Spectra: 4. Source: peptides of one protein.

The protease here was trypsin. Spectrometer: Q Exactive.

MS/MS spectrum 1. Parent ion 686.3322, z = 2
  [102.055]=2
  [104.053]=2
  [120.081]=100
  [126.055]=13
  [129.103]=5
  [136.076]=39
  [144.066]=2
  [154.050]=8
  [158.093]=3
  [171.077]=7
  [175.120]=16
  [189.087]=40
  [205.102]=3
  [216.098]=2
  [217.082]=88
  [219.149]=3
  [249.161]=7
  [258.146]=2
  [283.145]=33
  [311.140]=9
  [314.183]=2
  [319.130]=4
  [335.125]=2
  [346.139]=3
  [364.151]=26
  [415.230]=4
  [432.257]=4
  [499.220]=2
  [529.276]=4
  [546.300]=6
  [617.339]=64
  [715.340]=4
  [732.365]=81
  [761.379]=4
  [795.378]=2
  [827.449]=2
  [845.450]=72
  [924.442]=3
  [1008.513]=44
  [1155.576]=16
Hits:
#1 SEFYIDANTGVR (0.99)
Fragment ions: 175.120: y(1), 432.257: y(4), 546.300: y(5), 617.339: y(6), 732.365: y(7), 845.450: y(8), 1008.513: y(9), 1155.576: y(10), 217.082: b(2), 364.151: b(3), 158.093: y(1)-NH3, 314.183: y(3)-NH3, 415.230: y(4)-NH3, 529.276: y(5)-NH3, 715.340: y(7)-NH3, 346.139: b(3)-H2O, 189.087: a(2), 216.098: int(NT), 258.146: int(TGV), 283.145: int(FY-CO), 311.140: int(FY), 102.055: E immonium, 120.081: F immonium, 136.076: Y immonium

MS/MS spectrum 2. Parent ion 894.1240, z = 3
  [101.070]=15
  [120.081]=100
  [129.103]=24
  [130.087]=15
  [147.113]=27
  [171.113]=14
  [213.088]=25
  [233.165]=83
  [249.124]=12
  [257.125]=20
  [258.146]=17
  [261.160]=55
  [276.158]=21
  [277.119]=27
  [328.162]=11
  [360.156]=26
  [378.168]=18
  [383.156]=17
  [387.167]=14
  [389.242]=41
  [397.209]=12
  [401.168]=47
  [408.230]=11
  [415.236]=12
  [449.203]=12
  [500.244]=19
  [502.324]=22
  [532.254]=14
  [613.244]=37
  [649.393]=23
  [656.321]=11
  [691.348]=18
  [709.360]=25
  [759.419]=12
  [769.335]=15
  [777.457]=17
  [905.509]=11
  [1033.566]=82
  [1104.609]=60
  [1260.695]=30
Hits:
#1 FIFETAPDPTSDVGVAGAQQFILEK (0.99)
Fragment ions: 147.113: y(1), 276.158: y(2), 389.242: y(3), 502.324: y(4), 649.393: y(5), 777.457: y(6), 905.509: y(7), 1033.566: y(9), 1104.609: y(10), 1260.695: y(12), 261.160: b(2), 408.230: b(3), 709.360: b(6), 129.103: y(1)-H2O, 130.087: y(1)-NH3, 258.146: y(2)-H2O, 691.348: b(6)-H2O, 233.165: a(2), 171.113: int(VA), 213.088: int(PD), 249.124: int(FE-CO), 257.125: int(QQ), 277.119: int(FE), 328.162: int(AQQ), 360.156: int(FET-H2O), 378.168: int(FET), 401.168: int(DPTS), 449.203: int(FETA), 613.244: int(PDPTSD), 101.070: Q immonium, 120.081: F immonium

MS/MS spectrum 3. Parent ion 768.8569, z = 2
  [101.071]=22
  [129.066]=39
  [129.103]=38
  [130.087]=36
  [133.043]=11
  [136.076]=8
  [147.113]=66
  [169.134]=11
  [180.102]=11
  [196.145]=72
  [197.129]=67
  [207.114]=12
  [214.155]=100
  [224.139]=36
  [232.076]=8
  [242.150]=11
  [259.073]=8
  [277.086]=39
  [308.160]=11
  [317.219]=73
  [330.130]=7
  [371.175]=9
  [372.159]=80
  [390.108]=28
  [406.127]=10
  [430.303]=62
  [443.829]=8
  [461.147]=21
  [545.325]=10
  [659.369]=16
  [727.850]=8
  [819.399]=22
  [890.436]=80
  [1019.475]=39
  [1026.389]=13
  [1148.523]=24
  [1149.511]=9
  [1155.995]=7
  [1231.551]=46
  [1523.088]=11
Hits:
#1 QIM[Oxidation]EEAC[Carbamidomethyl]NDLGLK (0.99)
Fragment ions: 147.113: y(1), 317.219: y(3), 430.303: y(4), 545.325: y(5), 659.369: y(6), 819.399: y(7), 890.436: y(8), 1019.475: y(9), 1148.523: y(10), 242.150: b(2), 129.103: y(1)-H2O, 130.087: y(1)-NH3, 1231.551: y(11)-CH4SO, 224.139: b(2)-H2O, 371.175: b(3)-H2O, 372.159: b(3)-NH3, 101.071: a(1), 214.155: a(2), 232.076: int(AC[Carbamidomethyl]), 259.073: int(M[Oxidation]E-H2O), 277.086: int(M[Oxidation]E), 330.130: int(EEA), 390.108: int(C[Carbamidomethyl]ND), 406.127: int(M[Oxidation]EE), 461.147: int(AC[Carbamidomethyl]ND), 133.043: C(cam) immonium

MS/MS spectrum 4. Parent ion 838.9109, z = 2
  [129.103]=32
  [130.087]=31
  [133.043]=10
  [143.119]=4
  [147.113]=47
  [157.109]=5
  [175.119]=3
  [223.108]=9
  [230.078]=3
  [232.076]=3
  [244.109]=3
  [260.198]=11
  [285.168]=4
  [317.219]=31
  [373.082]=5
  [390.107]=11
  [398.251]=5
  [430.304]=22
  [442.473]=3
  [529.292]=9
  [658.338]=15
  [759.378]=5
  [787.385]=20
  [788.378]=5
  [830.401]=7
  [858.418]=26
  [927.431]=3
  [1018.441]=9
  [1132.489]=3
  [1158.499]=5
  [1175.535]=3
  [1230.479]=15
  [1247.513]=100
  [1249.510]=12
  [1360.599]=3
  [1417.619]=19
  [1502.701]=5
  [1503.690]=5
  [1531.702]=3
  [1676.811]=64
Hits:
#1 RQIMEEAC[Carbamidomethyl]NDLGLK (0.99)
Fragment ions: 147.113: y(1), 260.198: y(2), 317.219: y(3), 430.304: y(4), 285.168: b(2), 398.251: b(3), 529.292: b(4), 658.338: b(5), 787.385: b(6), 858.418: b(7), 1018.441: b(8), 1132.489: b(9), 1247.513: b(10), 1360.599: b(11), 1417.619: b(12), 129.103: y(1)-H2O, 130.087: y(1)-NH3, 1502.701: y(13)-H2O, 1503.690: y(13)-NH3, 1230.479: b(10)-NH3, 759.378: a(6), 830.401: parent-NH3^2, 1676.811: parent, 230.078: int(ND), 232.076: int(AC[Carbamidomethyl]), 390.107: int(C[Carbamidomethyl]ND), 133.043: C(cam) immonium

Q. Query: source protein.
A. DUF3798 domain-containing protein (FUT82_04205, A0A0B7GZD5, Treponema phagedenis).

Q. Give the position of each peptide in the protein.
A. RQIMEEACNDLGLK (194-207), QIMEEACNDLGLK (195-207), FIFETAPDPTSDVGVAGAQQFILEK (208-232), SEFYIDANTGVR (365-376).

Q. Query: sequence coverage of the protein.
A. Sequence coverage: 51/413 residues, 12%.